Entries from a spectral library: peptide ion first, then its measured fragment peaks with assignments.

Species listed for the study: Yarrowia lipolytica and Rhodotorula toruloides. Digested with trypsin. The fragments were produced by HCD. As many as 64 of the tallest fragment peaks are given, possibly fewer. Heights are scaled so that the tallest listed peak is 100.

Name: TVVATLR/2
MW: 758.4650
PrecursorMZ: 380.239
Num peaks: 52
110.071 3
112.087 1 imm(R-NH3)
128.107 4
129.102 3
136.076 1
141.102 17
143.118 2 internal-VA-CO
155.119 1
158.092 3 y_1-NH3+
169.097 9
171.113 2 internal-VA
171.149 2
173.093 1 internal-AT
173.128 96 a_2+
173.146 1
175.119 13 y_1+
178.322 2
187.144 3 internal-TL-CO
201.123 24 b_2+
215.139 3 internal-TL
262.150 2
268.166 1
270.144 2
271.176 3 y_2-NH3+
272.161 2 internal-VAT
288.203 3 y_2+
300.192 1 b_3+
304.926 3
319.893 2
342.140 1
359.168 2
370.706 4
372.223 3 y_3-NH3+
376.194 5
389.251 7 y_3+
442.278 2 y_4-H2O+
443.265 2 y_4-NH3+
460.287 27 y_4+
472.274 1 b_5+
489.279 6
515.332 2
541.342 2 y_5-H2O+
542.328 3 y_5-NH3+
546.297 2
559.355 100 y_5+
572.318 1
573.310 1
590.325 23
643.352 5
644.347 3
658.420 3 y_6+
661.362 27
Estimated probability: 99%

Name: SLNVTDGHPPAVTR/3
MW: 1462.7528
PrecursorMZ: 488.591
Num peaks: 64
110.070 26 imm(H)
136.075 26
143.117 11 internal-AV-CO
159.091 31
171.112 6 internal-AV
173.128 89 a_2+
175.118 16 y_1+
181.108 5
185.127 7
186.123 15 internal-NV-CO
192.076 5
195.087 5 internal-GH
201.123 20 b_2+
209.103 18
214.118 5 internal-NV
225.097 5
242.149 7
249.098 6
249.158 7
315.167 11 b_3+
320.692 16 y_6++
324.145 6
327.239 7
345.224 11
383.166 7
407.167 6 internal-DGHP
411.163 11 internal-TDGH
417.733 9 y_8++
460.251 10
475.247 15 y_9++
479.268 6
482.235 5
493.568 9
510.229 6
520.273 7
525.770 64 y_10++
537.929 10
543.324 7 y_5+
549.919 6
555.595 6
559.274 6
575.303 24 y_11++
575.621 5
588.309 7
596.279 6
623.322 7 y_12-H2O++
623.812 18 y_12-NH3++
624.276 13
631.806 11
632.325 100 y_12++
633.354 5
640.378 91 y_6+
671.320 8
678.324 10
734.401 9
751.371 9
766.436 9
767.439 39
791.409 13
805.439 9
834.455 6 y_8+
862.439 5
949.486 6 y_9+
1050.537 9 y_10+
Estimated probability: 99%